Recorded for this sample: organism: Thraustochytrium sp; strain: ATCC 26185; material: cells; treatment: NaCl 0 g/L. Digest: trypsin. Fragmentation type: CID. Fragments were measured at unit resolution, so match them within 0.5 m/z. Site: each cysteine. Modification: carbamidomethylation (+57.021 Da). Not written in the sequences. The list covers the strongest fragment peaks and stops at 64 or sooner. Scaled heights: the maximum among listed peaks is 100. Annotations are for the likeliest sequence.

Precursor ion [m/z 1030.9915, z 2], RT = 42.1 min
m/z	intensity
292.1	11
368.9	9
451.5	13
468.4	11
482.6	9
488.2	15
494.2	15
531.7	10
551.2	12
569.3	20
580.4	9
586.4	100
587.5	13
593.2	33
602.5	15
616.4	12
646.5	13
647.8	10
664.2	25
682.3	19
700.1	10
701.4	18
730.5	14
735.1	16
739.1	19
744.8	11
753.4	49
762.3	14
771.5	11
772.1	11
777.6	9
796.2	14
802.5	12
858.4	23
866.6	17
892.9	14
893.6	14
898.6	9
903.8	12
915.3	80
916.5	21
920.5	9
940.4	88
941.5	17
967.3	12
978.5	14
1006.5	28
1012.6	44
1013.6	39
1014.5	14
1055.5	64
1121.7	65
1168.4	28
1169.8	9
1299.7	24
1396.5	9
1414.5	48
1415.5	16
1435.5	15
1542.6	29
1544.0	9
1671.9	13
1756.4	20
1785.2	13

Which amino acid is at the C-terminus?
Lysine [K].

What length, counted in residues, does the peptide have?
18 amino acid residues.

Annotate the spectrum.
y7 = 796.2, y9 +GS = 940.4, y10 +D = 1055.5, y11 +I = 1168.4, y12 +M = 1299.7, y13 +D = 1414.5, y14 +K = 1542.6, y14^2+ = 772.1, y15 +E = 1671.9, y16^2+ +L = 892.9, b6 = 762.3, b8 +MI = 1006.5, b9 +D = 1121.7, y5-NH3 = 488.2, y13-H2O = 1396.5, a8 = 978.5, y9 M+1 = 941.5, y13 M+1 = 1415.5

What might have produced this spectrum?
1. YLLEKDMIDGSCMTVTGK	confident, 99%